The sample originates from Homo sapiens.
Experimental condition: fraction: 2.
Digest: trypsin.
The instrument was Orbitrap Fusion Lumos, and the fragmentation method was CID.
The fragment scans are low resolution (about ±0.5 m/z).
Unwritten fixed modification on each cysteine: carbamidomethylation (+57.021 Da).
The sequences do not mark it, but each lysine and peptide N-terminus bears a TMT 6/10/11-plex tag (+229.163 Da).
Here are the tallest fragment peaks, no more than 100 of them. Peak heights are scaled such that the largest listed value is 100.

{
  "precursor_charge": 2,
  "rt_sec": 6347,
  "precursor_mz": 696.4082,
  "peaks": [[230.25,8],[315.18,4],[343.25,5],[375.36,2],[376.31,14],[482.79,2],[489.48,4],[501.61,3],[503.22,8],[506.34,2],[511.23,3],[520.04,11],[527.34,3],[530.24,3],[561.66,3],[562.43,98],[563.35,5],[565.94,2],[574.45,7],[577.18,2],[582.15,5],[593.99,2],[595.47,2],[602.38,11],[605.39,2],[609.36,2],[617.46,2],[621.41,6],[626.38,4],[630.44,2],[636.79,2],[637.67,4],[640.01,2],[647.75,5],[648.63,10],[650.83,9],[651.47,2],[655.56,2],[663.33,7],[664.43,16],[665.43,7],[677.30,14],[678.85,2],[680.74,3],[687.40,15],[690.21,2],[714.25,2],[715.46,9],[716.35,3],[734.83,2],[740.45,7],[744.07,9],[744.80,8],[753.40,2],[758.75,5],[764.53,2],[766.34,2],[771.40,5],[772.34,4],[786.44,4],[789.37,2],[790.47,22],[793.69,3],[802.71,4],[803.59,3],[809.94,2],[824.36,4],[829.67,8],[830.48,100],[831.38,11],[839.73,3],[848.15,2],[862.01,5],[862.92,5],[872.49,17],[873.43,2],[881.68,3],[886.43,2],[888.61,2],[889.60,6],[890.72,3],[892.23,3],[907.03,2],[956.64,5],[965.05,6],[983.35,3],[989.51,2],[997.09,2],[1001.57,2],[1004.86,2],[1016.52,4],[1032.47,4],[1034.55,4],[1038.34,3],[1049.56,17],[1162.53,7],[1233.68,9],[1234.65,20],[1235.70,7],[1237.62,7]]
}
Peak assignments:
mz,ion
830.48,b5
562.43,y2
790.47,y4
1049.56,y6
872.49,y5-17
687.40,prec-18^2
677.30,y3
376.31,y1
602.38,b3
831.38,b5 iso1
715.46,b4
503.22,b2
574.45,a3
889.60,y5
343.25,b1
563.35,y2 iso1
1016.52,b6
315.18,a1
716.35,b4 iso1
890.72,y5 iso1
873.43,y5-17 iso1
Peptide: LCVIDWK, probability 99%
Mods: only the fixed ones | Mass error: -2.1 ppm | Cleavages seen: 6 of 6 | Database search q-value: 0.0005 | Protein: Mitochondrial genome maintenance exonuclease 1 (MGME1, Q9BQP7) | Precursor neutral mass: 1390.802 Da | Order not shown by the fragments: none